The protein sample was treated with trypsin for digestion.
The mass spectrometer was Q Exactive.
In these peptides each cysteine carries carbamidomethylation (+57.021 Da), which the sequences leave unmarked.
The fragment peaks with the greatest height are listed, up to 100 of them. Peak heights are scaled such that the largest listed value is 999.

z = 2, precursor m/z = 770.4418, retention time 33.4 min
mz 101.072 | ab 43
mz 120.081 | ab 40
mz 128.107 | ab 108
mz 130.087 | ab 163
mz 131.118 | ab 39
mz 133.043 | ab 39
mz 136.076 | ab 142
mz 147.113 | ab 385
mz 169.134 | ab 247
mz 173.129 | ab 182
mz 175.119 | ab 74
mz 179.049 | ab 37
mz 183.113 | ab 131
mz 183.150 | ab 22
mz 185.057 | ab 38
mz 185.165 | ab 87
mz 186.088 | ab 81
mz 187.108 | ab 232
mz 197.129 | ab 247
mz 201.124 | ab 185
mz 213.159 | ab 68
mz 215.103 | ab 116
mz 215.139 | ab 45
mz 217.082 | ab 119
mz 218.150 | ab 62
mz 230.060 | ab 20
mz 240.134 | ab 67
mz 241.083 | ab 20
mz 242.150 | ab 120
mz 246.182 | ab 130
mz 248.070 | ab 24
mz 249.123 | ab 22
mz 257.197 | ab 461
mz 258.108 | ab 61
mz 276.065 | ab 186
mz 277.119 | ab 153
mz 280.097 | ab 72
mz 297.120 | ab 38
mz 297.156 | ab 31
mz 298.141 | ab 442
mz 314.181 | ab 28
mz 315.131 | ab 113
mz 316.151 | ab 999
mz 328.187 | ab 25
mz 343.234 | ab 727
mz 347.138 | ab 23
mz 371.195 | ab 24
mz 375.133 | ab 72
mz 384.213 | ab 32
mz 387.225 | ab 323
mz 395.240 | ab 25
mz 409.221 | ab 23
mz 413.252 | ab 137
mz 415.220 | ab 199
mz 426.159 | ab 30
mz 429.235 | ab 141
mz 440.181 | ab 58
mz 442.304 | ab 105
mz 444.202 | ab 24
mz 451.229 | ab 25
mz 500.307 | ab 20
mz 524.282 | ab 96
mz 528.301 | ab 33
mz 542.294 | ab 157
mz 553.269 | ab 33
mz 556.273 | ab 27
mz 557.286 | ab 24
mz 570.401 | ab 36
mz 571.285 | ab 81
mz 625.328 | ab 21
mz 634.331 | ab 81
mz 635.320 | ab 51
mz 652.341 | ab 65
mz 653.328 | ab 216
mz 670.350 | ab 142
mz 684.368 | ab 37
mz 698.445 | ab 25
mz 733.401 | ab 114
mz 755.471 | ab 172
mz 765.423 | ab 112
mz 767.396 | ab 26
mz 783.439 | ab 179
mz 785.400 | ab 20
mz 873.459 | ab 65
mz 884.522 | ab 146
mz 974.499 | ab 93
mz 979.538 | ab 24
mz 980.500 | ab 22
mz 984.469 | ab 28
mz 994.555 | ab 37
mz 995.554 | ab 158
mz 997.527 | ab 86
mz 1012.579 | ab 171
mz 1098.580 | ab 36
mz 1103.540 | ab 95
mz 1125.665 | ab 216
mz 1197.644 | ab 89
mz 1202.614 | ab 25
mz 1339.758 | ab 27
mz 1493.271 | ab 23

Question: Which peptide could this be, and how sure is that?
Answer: VTDVLQEGQKVPVK [very strong]

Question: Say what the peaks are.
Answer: 147.113 = y1; 246.182 = y2; 343.234 = y3; 442.304 = y4; 570.401 = y5; 755.471 = y7; 884.522 = y8; 1012.579 = y9; 1125.665 = y10; 1339.758 = y12; 201.124 = b2; 316.151 = b3; 415.220 = b4; 528.301 = b5; 785.400 = b7; 1098.580 = b10; 1197.644 = b11; 130.087 = y1-17; 995.554 = y9-17; 183.113 = b2-18; 298.141 = b3-18; 767.396 = b7-18; 173.129 = a2; 387.225 = a4; 500.307 = a5; 169.134 = int VP-28; 185.165 = int VL-28; 186.088 = int GQ; 187.108 = int DV-28; 197.129 = int VP; 213.159 = int VL; 215.103 = int DV; 217.082 = int TD; 242.150 = int LQ; 258.108 = int QE; 297.120 = int QEG-18; 314.181 = int GQK; 315.131 = int QEG; 328.187 = int DVL; 371.195 = int LQE; 413.252 = int GQKV; 429.235 = int TDVL; 101.072 = imm(Q)

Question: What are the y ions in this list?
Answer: y1, y2, y3, y4, y5, y7, y8, y9, y10 and y12.

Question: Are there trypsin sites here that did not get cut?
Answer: Count: 1. Location: after K10.

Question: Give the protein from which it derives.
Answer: Polyribonucleotide nucleotidyltransferase (pnp, A0AA87NT67, Treponema medium), residues 660 to 673.